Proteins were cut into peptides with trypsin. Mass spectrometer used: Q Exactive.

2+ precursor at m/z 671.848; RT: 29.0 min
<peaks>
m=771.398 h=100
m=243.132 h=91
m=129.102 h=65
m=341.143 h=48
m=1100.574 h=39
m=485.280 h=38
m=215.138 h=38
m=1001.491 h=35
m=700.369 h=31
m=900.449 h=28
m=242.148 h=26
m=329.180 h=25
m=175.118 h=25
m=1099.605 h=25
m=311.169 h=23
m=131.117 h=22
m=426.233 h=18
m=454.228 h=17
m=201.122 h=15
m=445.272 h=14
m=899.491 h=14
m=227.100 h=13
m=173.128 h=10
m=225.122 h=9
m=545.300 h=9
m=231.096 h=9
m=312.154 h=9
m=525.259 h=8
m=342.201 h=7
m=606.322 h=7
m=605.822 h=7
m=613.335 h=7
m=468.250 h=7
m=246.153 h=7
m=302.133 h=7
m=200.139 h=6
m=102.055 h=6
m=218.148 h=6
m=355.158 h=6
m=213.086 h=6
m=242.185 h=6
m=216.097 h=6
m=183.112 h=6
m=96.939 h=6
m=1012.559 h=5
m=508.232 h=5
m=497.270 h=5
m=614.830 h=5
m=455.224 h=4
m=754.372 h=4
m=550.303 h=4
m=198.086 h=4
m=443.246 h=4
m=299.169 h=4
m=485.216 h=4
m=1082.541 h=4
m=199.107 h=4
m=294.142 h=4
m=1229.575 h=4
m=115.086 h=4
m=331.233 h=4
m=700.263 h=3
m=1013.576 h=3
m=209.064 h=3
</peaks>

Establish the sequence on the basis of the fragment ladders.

Precursor m/z = 671.848, charge = 2+, neutral mass = 1341.681 Da.

Series: y; read from: C-terminus; start: water plus a proton (19.018):
y1 175.118: +156.100 = R
y2 246.153: +71.035 = A
y? 485.280: +239.127 = a stretch of undetermined residues
y? 613.335: +128.055 = Q
y? 700.369: +87.034 = S
y? 771.398: +71.029 = A
y? 900.449: +129.051 = E
y? 1001.491: +101.042 = T
y? 1100.574: +99.083 = V
Step from the final y ion to the whole peptide (MH+): 242.11 = a gap consistent with E + L/I, or N + Q

The b-ion series, read from the N-terminus, with a start of 1.007 (one proton):
b2 243.132: +242.125 = a gap consistent with E + L/I, or K + N
b3 342.201: +99.069 = V
b4 443.246: +101.045 = T

That gives [242.125 Da]VTEASQ[239.127 Da]AR; these steps do not settle the rest.

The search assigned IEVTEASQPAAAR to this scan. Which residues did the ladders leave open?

The gap of 242.125 is IE, calculated 242.127.
The gap of 239.127 is PAA, calculated 239.127.
Calculated mass 1341.689 Da; observed 1341.681 Da.

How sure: very strong
Fragment assignments:
ion	m/z
imm E	102.055
int. VT-CO	173.128
y1	175.118
int. VT-H2O	183.112
int. SQ-H2O	198.086
int. VT	201.122
int. TE-H2O	213.086
a2	215.138
int. SQ	216.097
b2-H2O	225.122
int. TE	231.096
b2	243.132
y2	246.153
int. TEA	302.133
int. PAAA	311.169
b3	342.201
b4	443.246
y5-NH3	468.250
y5	485.280
y6	613.335
y7	700.369
y8-NH3	754.372
y8	771.398
y9	900.449
y10	1001.491
y11-H2O	1082.541
y11	1100.574
Probable co-eluting peptide: IQSLKPEQIER, 2+, precursor 670.88. Ions: b2 242.148, b3 329.180, y4 545.300, y7 899.491, y9 1099.605